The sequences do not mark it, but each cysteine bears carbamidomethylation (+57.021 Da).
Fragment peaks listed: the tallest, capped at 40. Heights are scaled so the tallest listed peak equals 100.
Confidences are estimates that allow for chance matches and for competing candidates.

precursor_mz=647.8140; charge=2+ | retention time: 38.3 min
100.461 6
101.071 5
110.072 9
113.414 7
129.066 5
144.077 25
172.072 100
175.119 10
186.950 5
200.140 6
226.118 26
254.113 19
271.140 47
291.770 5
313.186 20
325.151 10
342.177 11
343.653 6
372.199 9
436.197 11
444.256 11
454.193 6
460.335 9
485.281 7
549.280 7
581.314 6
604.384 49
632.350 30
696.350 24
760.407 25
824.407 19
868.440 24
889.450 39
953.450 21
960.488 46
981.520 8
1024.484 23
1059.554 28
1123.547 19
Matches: {"[Carbamyl]-QVAEQFLNM[Oxidation]R": "70%"}
Measured neutral mass: 1293.613 Da
Labelled peaks:
ion	m/z
b1	172.07
b2	271.14
y8-CH4SO	960.49
y7-CH4SO	889.45
y5-CH4SO	632.35
y9-CH4SO	1059.55
a1	144.08
y6-CH4SO	760.41
y5	696.35
y8	1024.48
y7	953.45
b2-NH3	254.11
y6	824.41
y9	1123.55
b3	342.18
y3	436.20
y1	175.12
b3-NH3	325.15
y3-CH4SO	372.20
y4-CH4SO	485.28
y4	549.28
b4-NH3	454.19
Q immonium	101.07

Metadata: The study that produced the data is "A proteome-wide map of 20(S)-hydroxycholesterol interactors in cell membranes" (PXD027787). The material is from Mus musculus. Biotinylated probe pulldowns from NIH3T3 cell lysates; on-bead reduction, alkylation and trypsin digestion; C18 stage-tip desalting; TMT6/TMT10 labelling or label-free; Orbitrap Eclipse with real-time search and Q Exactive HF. Conditions of this sample: strain: NIH3T3; material: cell lysate; extract: biotinylated 20(S)-hydroxycholesterol probe pulldown. For digestion, trypsin was used. Dissociation method: HCD.